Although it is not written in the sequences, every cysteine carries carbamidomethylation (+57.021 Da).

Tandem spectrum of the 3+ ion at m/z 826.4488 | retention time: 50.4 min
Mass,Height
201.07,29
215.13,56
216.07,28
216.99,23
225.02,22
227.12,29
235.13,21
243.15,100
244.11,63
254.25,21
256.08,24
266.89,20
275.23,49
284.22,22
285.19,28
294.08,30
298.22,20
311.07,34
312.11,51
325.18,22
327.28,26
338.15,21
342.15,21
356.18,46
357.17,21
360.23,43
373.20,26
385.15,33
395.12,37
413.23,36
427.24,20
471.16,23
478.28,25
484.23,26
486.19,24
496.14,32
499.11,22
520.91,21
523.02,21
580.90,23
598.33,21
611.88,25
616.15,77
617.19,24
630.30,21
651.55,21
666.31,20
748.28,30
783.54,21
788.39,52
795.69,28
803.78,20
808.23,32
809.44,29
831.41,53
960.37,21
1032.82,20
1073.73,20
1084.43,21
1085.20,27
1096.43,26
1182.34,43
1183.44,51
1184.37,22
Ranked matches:
- TPLTTINGLVEGLNSHTIPEDKK 0.90
Monoisotopic mass: 2476.3173 Da | Precursor error: +2.9 ppm | Share of listed intensity explained: 19% | Cleavages seen: 5 of 22 | Observed mass: 2476.325 Da | Residues whose order the peaks leave open: T1-L3, T5-L9, V10-I18, P19-D21
Ions assigned: 275.23 -> y2, 284.22 -> a3, 294.08 -> b3-H2O, 312.11 -> b3, 373.20 -> y3-NH3, 395.12 -> b4-H2O, 413.23 -> b4, 523.02 -> y14^3, 616.15 -> y5, 617.19 -> y5 M+1

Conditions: Organism: Bacillus subtilis subsp. subtilis NCIB 3610 = ATCC 6051 = DSM 10. Experimental condition: strain: NCIB 3610; material: pellicle biofilm cells; time: 28 h. Proteins were cut into peptides with trypsin. Ions fragmented via HCD. Low-resolution MS/MS; allow 0.5 m/z on fragment masses.